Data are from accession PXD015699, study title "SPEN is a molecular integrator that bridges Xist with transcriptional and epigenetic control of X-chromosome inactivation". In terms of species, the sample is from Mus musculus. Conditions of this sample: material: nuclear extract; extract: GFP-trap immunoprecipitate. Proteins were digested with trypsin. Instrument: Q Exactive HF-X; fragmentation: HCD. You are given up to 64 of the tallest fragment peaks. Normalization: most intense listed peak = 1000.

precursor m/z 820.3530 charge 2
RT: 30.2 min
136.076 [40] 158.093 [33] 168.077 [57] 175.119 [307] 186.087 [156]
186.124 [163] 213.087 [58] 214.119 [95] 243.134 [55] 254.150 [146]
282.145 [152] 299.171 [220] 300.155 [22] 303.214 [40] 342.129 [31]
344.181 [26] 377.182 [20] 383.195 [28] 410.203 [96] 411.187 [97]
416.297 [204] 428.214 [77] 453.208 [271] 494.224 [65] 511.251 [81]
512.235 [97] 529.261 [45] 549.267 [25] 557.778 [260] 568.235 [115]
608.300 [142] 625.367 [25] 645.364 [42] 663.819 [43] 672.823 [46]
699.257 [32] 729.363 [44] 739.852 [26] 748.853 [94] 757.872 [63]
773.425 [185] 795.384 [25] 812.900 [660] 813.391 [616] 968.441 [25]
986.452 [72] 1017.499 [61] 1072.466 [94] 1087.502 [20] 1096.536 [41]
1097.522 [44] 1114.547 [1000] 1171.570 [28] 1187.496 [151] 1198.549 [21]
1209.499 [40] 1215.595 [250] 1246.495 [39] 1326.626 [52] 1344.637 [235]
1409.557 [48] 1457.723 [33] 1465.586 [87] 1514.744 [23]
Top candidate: NVYSSSRYDDYDR
Probability correct: 90%
Close rivals: none in contention
Modified residues: none; Explained intensity: 20%; Bond coverage: 5 of 12; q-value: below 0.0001; Stretches of unproven order: N1-V2, S4-D9, Y11-D12
Peak assignments:
- y1 +R, 175.12
- y3 +YD, 453.21
- y4 +D, 568.24
- b2 +NV, 214.12
- b3 +Y, 377.18
- b9, 1072.47
- b10 +D, 1187.50
- b12 +YD, 1465.59
- y1-NH3, 158.09
- y10-NH3, 1246.50
- y11-NH3, 1409.56
- a2, 186.12
- Y immonium, 136.08